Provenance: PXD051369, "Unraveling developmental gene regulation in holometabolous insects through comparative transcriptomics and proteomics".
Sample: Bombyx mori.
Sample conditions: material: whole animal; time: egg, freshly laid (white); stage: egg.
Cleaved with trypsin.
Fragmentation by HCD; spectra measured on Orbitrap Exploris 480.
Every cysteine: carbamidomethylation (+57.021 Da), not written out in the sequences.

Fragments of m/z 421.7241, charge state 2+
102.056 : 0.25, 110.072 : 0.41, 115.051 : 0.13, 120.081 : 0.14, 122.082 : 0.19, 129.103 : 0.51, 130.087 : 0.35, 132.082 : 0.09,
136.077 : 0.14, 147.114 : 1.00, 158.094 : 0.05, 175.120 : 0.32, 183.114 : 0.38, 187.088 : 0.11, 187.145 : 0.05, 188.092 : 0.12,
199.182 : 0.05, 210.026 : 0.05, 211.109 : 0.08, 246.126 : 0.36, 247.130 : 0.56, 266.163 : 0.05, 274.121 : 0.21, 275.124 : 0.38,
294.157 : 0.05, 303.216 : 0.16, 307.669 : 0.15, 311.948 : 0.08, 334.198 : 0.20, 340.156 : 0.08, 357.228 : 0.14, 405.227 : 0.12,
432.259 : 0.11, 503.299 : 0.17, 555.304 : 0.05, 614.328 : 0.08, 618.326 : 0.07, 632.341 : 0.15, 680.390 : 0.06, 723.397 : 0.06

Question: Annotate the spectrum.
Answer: 175.12 y1, 303.22 y2, 432.26 y3, 503.30 y4, 632.34 y5, 211.11 b2, 340.16 b3, 158.09 y1-NH3, 614.33 y5-H2O, 307.67 y5-H2O²⁺, 183.11 a2, 102.06 immonium E

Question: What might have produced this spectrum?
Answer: (-17.03)-QVEAEKR, secure, 99%

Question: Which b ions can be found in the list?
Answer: b2 and b3.